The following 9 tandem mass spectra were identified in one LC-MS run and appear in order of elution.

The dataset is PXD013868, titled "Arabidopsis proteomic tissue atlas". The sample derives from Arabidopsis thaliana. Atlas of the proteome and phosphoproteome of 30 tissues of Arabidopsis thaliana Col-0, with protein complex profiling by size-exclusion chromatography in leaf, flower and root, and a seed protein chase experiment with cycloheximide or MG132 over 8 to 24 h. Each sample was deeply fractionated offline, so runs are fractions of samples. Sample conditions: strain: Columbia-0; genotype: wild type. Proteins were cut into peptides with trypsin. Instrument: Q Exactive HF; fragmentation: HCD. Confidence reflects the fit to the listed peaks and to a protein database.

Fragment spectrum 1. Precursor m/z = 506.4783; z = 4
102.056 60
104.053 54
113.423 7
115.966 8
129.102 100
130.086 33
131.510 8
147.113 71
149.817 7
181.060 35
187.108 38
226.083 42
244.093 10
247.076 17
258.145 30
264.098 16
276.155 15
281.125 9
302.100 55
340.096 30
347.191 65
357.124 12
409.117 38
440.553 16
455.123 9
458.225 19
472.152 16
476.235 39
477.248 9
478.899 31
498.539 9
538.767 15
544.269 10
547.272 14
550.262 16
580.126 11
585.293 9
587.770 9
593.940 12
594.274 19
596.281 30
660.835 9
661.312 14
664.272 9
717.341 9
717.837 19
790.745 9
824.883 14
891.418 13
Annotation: 147.113 is y1 | 276.155 is y2 | 347.191 is y3 | 476.235 is y4 | 547.272 is y5 | 661.312 is y6 | 891.418 is y8 | 538.767 is y10(2+) | 596.281 is y11(2+) | 440.553 is y12(3+) | 717.837 is y13(2+) | 478.899 is y13(3+) | 824.883 is y15(2+) | 550.262 is y15(3+) | 593.940 is y16(3+) | 244.093 is b2 | 129.102 is y1-H2O | 130.086 is y1-NH3 | 258.145 is y2-H2O | 458.225 is y4-H2O | 587.770 is y11-NH3(2+) | 226.083 is b2-H2O | 357.124 is b3-H2O | 472.152 is b4-H2O | 102.056 is a1 | 247.076 is int. MD | 104.053 is imm. M | 594.274 is y16(3+)+i
Putative peptide: ENMDVDKDGKTENAEAEK [0.99]

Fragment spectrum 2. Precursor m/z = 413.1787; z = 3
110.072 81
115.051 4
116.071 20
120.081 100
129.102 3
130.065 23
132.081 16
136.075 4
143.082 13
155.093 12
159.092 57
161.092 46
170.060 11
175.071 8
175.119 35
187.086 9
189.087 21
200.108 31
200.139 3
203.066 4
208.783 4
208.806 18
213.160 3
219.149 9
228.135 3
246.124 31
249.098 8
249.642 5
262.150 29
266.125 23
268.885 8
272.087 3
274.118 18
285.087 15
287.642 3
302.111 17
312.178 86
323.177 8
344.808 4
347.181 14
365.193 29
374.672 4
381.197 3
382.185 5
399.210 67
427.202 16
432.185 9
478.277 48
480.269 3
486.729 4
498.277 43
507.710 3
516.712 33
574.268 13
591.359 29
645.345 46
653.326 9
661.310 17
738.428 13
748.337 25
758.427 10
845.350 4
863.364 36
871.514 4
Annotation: 175.119 is y1 | 312.178 is y2 | 427.202 is y3 | 574.268 is y4 | 287.642 is y4(2+) | 661.310 is y5 | 748.337 is y6 | 374.672 is y6(2+) | 863.364 is y7 | 432.185 is y7(2+) | 189.087 is b2 | 845.350 is y7-H2O | 516.712 is y8-NH3(2+) | 161.092 is a2 | 175.071 is int. SS | 203.066 is int. DS | 246.124 is int. SW-CO | 274.118 is int. SW | 302.111 is int. WD | 110.072 is imm. H | 120.081 is imm. F | 159.092 is imm. W
Putative peptide: TSWDSSFDHR [0.99]
Apparently also in the isolation window: HQVLIFVHSR, charge 3, m/z 412.57; its peaks: 262.150 is y2 | 266.125 is b2 | 365.193 is b3 | 399.210 is y3 | 478.277 is b4 | 498.277 is y4 | 591.359 is b5 | 645.345 is y5 | 738.428 is b6 | 758.427 is y6 | 871.514 is y7

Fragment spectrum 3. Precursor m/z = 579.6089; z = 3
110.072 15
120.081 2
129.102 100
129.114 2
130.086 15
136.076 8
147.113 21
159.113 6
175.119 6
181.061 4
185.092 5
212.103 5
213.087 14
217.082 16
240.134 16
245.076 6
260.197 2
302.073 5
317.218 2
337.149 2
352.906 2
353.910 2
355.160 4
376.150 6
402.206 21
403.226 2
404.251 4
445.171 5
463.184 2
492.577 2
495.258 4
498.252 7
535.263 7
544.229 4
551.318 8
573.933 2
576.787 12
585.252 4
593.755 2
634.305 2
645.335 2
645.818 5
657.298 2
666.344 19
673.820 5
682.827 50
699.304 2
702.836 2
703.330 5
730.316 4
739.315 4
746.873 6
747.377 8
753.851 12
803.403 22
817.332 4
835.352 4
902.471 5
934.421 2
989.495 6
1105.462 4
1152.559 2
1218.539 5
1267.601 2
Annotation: 147.113 is y1 | 260.197 is y2 | 317.218 is y3 | 159.113 is y3(2+) | 404.251 is y4 | 551.318 is y5 | 666.344 is y6 | 803.403 is y7 | 402.206 is y7(2+) | 902.471 is y8 | 989.495 is y9 | 495.258 is y9(2+) | 1152.559 is y10 | 576.787 is y10(2+) | 1267.601 is y11 | 634.305 is y11(2+) | 682.827 is y12(2+) | 746.873 is y13(2+) | 498.252 is y13(3+) | 245.076 is b2 | 585.252 is b5 | 835.352 is b7 | 934.421 is b8 | 593.755 is b10(2+) | 739.315 is b13(2+) | 129.102 is y1-H2O | 130.086 is y1-NH3 | 673.820 is y12-H2O(2+) | 355.160 is b3-H2O | 817.332 is b7-H2O | 217.082 is a2 | 573.933 is precursor-NH3(3+) | 185.092 is int. PD-CO | 213.087 is int. PD | 376.150 is int. PDY | 463.184 is int. PDYS | 110.072 is imm. H | 120.081 is imm. F | 136.076 is imm. Y | 747.377 is y13(2+)+i
Putative peptide: DEKPDYSVHDFSGIK [0.99]

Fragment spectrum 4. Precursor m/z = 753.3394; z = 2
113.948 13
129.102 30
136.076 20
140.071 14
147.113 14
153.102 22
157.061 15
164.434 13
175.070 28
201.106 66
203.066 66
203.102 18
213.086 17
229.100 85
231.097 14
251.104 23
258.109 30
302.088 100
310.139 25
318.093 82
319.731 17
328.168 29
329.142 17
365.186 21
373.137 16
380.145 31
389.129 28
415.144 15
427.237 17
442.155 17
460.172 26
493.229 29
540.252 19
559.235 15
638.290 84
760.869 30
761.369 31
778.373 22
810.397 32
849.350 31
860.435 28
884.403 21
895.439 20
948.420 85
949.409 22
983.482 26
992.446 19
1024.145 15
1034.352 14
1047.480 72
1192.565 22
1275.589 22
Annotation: 147.113 is y1 | 849.350 is y6 | 948.420 is y7 | 1047.480 is y8 | 638.290 is y10(2+) | 231.097 is b2 | 129.102 is y1-H2O | 983.482 is y8-CH4SO | 213.086 is b2-H2O | 310.139 is b3-H2O | 540.252 is b5-H2O | 203.102 is a2 | 328.168 is int. PMV | 427.237 is int. PMVV | 136.076 is imm. Y
Putative peptide: ETPMVVDNM(ox)YYK [0.90]

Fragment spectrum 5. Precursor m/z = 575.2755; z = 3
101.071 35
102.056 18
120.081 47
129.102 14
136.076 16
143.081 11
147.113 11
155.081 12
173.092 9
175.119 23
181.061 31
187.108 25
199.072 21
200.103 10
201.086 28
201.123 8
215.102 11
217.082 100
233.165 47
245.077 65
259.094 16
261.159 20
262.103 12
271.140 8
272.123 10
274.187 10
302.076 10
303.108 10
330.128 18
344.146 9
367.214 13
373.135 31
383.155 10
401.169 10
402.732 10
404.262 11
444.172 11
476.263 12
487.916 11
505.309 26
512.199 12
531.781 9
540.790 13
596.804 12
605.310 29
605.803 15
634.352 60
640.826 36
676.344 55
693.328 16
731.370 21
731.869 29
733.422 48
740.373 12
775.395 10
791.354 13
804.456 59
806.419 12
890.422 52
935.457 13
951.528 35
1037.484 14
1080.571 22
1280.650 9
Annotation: 175.119 is y1 | 404.262 is y3 | 505.309 is y4 | 634.352 is y5 | 733.422 is y6 | 367.214 is y6(2+) | 804.456 is y7 | 402.732 is y7(2+) | 951.528 is y8 | 476.263 is y8(2+) | 1080.571 is y9 | 540.790 is y9(2+) | 605.310 is y10(2+) | 1280.650 is y11 | 640.826 is y11(2+) | 676.344 is y12(2+) | 740.373 is y13(2+) | 245.077 is b2 | 373.135 is b3 | 444.172 is b4 | 531.781 is y9-H2O(2+) | 731.370 is y13-H2O(2+) | 731.869 is y13-NH3(2+) | 217.082 is a2 | 143.081 is int. AA | 173.092 is int. AE-CO | 200.103 is int. QA | 201.086 is int. AE | 259.094 is int. EE | 271.140 is int. QAA | 272.123 is int. AAE | 330.128 is int. AEE | 401.169 is int. AAEE | 101.071 is imm. Q | 102.056 is imm. E | 120.081 is imm. F
Putative peptide: DEQAAEEFAVETTKR [0.99]

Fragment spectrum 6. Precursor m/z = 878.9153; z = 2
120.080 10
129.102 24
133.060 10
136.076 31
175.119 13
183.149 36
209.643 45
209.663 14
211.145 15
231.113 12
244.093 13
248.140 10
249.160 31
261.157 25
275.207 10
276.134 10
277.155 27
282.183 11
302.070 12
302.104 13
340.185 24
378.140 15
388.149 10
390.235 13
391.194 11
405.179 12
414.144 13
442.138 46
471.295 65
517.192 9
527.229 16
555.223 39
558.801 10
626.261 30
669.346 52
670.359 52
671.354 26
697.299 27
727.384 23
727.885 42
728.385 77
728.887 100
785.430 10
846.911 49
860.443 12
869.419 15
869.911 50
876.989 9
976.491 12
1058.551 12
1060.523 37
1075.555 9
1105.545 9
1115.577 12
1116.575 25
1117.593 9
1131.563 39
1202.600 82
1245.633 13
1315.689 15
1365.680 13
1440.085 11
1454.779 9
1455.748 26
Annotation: 175.119 is y1 | 391.194 is y3 | 860.443 is y7 | 1060.523 is y9 | 1131.563 is y10 | 1202.600 is y11 | 1315.689 is y12 | 442.138 is b3 | 555.223 is b4 | 626.261 is b5 | 697.299 is b6 | 378.140 is b3-CH4SO | 414.144 is a3 | 527.229 is a4 | 846.911 is precursor-CH4SO(2+) | 869.911 is precursor-H2O(2+)
Putative peptide: (ac)-M(ox)DHIAAAEEQIVSER [0.99]

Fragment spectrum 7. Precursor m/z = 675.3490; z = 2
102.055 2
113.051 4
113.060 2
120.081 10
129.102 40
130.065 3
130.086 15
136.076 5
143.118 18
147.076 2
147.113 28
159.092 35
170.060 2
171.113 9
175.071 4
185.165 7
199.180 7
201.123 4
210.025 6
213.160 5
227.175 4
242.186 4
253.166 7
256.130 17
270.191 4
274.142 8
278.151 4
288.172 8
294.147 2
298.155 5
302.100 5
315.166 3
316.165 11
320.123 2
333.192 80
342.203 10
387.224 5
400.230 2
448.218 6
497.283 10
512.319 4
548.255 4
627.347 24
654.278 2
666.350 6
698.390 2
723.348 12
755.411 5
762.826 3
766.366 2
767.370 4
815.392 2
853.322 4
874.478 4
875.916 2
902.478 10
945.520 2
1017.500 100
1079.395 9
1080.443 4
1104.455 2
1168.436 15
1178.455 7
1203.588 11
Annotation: 147.113 is y1 | 333.192 is y2 | 448.218 is y3 | 723.348 is y6 | 270.191 is b2 | 512.319 is b4 | 627.347 is b5 | 698.390 is b6 | 755.411 is b7 | 902.478 is b8 | 1017.500 is b9 | 1203.588 is b10 | 129.102 is y1-H2O | 130.086 is y1-NH3 | 316.165 is y2-NH3 | 253.166 is b2-NH3 | 874.478 is a8 | 666.350 is precursor-H2O(2+) | 320.123 is int. GFD | 102.055 is imm. E | 120.081 is imm. F | 159.092 is imm. W
Putative peptide: IRLEDAGFDWK [0.99]

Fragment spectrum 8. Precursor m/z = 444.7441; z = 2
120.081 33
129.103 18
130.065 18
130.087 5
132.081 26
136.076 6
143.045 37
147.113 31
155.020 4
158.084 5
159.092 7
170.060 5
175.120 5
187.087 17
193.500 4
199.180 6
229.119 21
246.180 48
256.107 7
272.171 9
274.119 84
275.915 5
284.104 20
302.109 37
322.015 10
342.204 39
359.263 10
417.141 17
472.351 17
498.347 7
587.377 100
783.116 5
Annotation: 147.113 is y1 | 246.180 is y2 | 359.263 is y3 | 472.351 is y4 | 587.377 is y5 | 302.109 is b2 | 417.141 is b3 | 129.103 is y1-H2O | 130.087 is y1-NH3 | 284.104 is b2-H2O | 274.119 is a2 | 229.119 is int. DL | 342.204 is int. DLI | 159.092 is imm. W
Putative peptide: DWDLIVK [0.99]

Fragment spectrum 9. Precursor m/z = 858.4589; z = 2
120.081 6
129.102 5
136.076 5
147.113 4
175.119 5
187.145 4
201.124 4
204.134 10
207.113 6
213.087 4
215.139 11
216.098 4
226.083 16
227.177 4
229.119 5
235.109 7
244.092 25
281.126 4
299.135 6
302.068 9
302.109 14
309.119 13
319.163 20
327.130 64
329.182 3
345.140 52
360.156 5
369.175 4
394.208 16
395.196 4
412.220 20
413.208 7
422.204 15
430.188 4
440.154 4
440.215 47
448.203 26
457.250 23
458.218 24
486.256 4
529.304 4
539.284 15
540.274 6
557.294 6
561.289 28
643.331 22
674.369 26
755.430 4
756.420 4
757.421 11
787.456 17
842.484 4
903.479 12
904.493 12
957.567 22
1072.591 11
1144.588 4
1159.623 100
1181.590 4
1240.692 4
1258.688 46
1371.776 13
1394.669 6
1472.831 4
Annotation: 147.113 is y1 | 204.134 is y2 | 319.163 is y3 | 448.203 is y4 | 561.289 is y5 | 674.369 is y6 | 787.456 is y7 | 957.567 is y9 | 1072.591 is y10 | 1159.623 is y11 | 1258.688 is y12 | 1371.776 is y13 | 1472.831 is y14 | 244.092 is b2 | 345.140 is b3 | 458.218 is b4 | 557.294 is b5 | 129.102 is y1-H2O | 430.188 is y4-H2O | 1240.692 is y12-H2O | 226.083 is b2-H2O | 327.130 is b3-H2O | 440.215 is b4-H2O | 539.284 is b5-H2O | 540.274 is b5-NH3 | 216.098 is a2 | 187.145 is int. TL-CO | 215.139 is int. TL | 227.177 is int. II | 329.182 is int. NTL
Putative peptide: ENTLVSDGIILLEDGK [0.99]